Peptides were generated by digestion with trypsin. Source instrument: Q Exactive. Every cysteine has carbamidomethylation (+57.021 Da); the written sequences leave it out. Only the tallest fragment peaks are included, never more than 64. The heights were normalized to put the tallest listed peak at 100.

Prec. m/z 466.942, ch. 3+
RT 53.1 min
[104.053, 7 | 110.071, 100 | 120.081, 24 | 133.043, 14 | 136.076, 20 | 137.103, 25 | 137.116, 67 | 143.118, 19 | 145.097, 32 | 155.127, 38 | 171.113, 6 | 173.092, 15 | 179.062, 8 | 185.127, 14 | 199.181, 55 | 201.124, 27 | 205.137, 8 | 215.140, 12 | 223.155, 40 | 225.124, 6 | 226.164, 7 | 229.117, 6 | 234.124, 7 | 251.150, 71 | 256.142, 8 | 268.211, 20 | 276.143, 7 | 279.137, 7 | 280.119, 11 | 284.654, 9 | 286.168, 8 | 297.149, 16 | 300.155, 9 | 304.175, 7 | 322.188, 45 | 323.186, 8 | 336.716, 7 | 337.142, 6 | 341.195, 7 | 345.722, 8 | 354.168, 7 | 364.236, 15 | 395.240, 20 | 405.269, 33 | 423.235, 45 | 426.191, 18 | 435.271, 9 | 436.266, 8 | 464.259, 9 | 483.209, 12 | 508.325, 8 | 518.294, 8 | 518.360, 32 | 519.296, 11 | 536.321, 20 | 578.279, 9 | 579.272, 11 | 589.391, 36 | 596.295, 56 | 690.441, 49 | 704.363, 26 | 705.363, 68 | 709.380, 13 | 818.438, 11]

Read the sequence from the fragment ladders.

For the precursor at m/z 466.942 in charge state 3+, the neutral mass is 1397.804 Da.

With water plus a proton (19.018) as the starting point, the y ladder from the C-terminus reads:
y1 155.127: +136.109 = K(+8.01)
y2 268.211: +113.084 = L/I
y3 405.269: +137.058 = H
y4 518.360: +113.091 = L/I
y5 589.391: +71.031 = A
y6 690.441: +101.050 = T
The last y ion falls 708.37 short of MH+, which corresponds to a gap (residues unknown)

b series | from N-terminus | start H+ (1.007):
b ion 297.149: +296.142 = a gap (residues unknown)
b ion 426.191: +129.042 = E
b ion 596.295: +170.104 = a gap, perhaps A + V, or G + L/I
b ion 709.380: +113.085 = L/I

So far the sequence reads {296.142}E{170.104}LTALHLK[+8.0142], with masses in place of the unread parts. Read L as L or I.

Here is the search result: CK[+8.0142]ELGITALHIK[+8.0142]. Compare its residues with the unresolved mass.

296.142 Da is C[+57.0215]K[+8.0142], whose residues add up to 296.140.
170.104 Da is LG, whose residues add up to 170.106.
Its calculated mass is 1397.804 Da, and the precursor gives 1397.804.

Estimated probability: 98%
Labelled peaks:
  155.127 y1
  268.211 y2
  405.269 y3
  518.360 y4
  589.391 y5
  690.441 y6
  345.722 y6^2
  297.149 b2
  426.191 b3
  596.295 b5
  709.380 b6
  137.116 y1-H2O
  336.716 y6-H2O^2
  279.137 b2-H2O
  280.119 b2-NH3
  578.279 b5-H2O
  579.272 b5-NH3
  133.043 a1
  300.155 internal ELG
  322.188 internal ALH
  364.236 internal LHI
  423.235 internal TALH
  435.271 internal ALHI
  436.266 internal K[+8.0142]ELG
  110.071 immonium H